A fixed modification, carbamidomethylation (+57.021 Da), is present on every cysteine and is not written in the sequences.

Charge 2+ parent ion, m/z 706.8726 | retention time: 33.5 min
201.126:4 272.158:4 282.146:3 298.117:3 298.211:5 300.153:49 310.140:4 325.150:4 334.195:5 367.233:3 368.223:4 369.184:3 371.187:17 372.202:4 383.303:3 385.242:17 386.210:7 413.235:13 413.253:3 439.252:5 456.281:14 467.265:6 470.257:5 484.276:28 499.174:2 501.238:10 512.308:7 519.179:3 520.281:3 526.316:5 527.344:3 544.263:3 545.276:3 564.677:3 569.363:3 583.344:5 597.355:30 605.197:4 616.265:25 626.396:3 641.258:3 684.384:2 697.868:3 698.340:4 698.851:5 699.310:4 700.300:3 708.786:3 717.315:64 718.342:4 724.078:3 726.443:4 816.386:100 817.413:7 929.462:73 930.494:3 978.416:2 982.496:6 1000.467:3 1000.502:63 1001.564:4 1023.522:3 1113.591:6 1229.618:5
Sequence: LADIAIVTDDNPR, 95% or LADLAIVTDDNPR, 5%
These differ only by I and L, which have the same mass.
Modifications: none | Share of listed intensity explained: 78% | Bond coverage: 8 of 12 | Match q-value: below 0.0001 | From protein: UDP-N-acetylmuramoyl-L-alanyl-D-glutamate--2,6-diaminopimelate ligase (murE, Q9A595) | Organism: Caulobacter vibrioides | Measured neutral mass: 1411.731 Da
Labelled peaks for the first candidate:
201.126 4 n/a
272.158 4 a3
282.146 3 b3-H2O
298.117 3 n/a
298.211 5 IAI internal
300.153 49 b3
310.140 4 n/a
325.150 4 n/a
334.195 5 n/a
367.233 3 n/a
368.223 4 n/a
369.184 3 y3-NH3
371.187 17 ADIA internal
372.202 4 n/a
383.303 3 n/a
385.242 17 a4
386.210 7 y3
413.235 13 b4
413.253 3 n/a
439.252 5 n/a
456.281 14 a5
467.265 6 n/a
470.257 5 n/a
484.276 28 b5
499.174 2 n/a
501.238 10 y4
512.308 7 n/a
519.179 3 n/a
520.281 3 n/a
526.316 5 n/a
527.344 3 n/a
544.263 3 n/a
545.276 3 n/a
564.677 3 n/a
569.363 3 a6
583.344 5 n/a
597.355 30 b6
605.197 4 n/a
616.265 25 y5
626.396 3 n/a
641.258 3 n/a
684.384 2 n/a
697.868 3 parent-H2O 2+
698.340 4 n/a
698.851 5 n/a
699.310 4 y6-H2O
700.300 3 y6-NH3
708.786 3 n/a
717.315 64 y6
718.342 4 n/a
724.078 3 n/a
726.443 4 n/a
816.386 100 y7
817.413 7 n/a
929.462 73 y8
930.494 3 n/a
978.416 2 n/a
982.496 6 y9-H2O
1000.467 3 n/a
1000.502 63 y9
1001.564 4 n/a
1023.522 3 n/a
1113.591 6 y10
1229.618 5 n/a

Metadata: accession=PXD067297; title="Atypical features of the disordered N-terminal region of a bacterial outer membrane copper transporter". The sample was sourced from Caulobacter vibrioides NA1000. Sample details: strain: NA1000; medium: PYE. Enzymatic digestion was performed using trypsin. Mass spectrometer used: timsTOF Pro.